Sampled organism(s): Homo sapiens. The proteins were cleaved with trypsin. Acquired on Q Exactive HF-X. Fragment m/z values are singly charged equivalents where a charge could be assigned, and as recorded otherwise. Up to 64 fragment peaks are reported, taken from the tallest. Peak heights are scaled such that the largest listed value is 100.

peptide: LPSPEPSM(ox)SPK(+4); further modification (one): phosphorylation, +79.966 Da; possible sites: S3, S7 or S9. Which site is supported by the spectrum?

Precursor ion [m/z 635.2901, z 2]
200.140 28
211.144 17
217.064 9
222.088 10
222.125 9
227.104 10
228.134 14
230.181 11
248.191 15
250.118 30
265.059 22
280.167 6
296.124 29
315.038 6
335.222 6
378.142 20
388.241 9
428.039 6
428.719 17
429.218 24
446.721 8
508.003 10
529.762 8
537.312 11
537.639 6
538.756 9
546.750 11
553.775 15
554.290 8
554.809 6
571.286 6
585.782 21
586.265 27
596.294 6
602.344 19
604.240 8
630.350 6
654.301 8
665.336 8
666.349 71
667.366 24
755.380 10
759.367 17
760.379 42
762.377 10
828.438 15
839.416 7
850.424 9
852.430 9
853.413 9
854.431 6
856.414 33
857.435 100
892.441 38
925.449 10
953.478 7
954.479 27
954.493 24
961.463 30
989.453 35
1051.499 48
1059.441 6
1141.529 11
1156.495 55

LPS(ph)PEPSM(ox)SPK(+4), modified at S3. Modification at S3 explains b3 at 378.142, y6 at 666.349 and y8 at 892.441; modification at S7 does not. The evidence from b3 at 378.142, y6 at 666.349 and y8 at 892.441 fits S3 and not S9.

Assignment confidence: secure
Ion assignments:
b2: 211.144
y2-18: 230.181
y2: 248.191
b3-98: 280.167
y3: 335.222
b3: 378.142
y8^2+: 446.721
y10-98^2+: 529.762
y6-64: 602.344
b5: 604.240
y6: 666.349
y8-64: 828.438
y8: 892.441
y9-98: 961.463
y9: 1059.441
y10: 1156.495